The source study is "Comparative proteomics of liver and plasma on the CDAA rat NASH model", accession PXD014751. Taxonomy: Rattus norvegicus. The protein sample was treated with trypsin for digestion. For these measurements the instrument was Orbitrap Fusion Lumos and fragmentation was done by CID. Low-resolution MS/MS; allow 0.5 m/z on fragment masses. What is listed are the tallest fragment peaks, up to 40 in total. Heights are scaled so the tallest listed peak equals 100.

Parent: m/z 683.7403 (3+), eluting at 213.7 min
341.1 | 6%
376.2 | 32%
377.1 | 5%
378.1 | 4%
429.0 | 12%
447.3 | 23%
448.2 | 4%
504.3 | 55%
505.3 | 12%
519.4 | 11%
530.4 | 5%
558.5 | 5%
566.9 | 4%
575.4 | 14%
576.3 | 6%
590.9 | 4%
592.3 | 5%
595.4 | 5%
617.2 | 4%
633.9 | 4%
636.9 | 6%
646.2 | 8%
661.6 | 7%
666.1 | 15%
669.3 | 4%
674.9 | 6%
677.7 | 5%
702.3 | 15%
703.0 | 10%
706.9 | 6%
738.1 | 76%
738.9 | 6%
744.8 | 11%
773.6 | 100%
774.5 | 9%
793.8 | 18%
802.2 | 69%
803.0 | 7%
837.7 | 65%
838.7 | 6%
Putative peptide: (+229.16)-FGISTGNIITGLAAGAK(+229.16)
Est. probability: 0.90
Elemental formula: C87[13C]8H159N21[15N]2O26; Calculated mass: 2048.2036 Da; Precursor error: -2.2 ppm; Matched intensity: 71%; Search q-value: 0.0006; Protein: Carbamoyl-phosphate synthase [ammonia], mitochondrial (Cps1, P07756); Order taken from the database: F1-I9, T10-L12
What each peak is: 376.2: y1+, 447.3: y2+, 448.2: y2+ 13C, 504.3: y3+, 505.3: y3+ 13C, 566.9: b9++, 575.4: y4+, 576.3: y4+ 13C, 702.3: b12++, 738.1: b13++, 773.6: b14++, 802.2: b15++, 837.7: b16++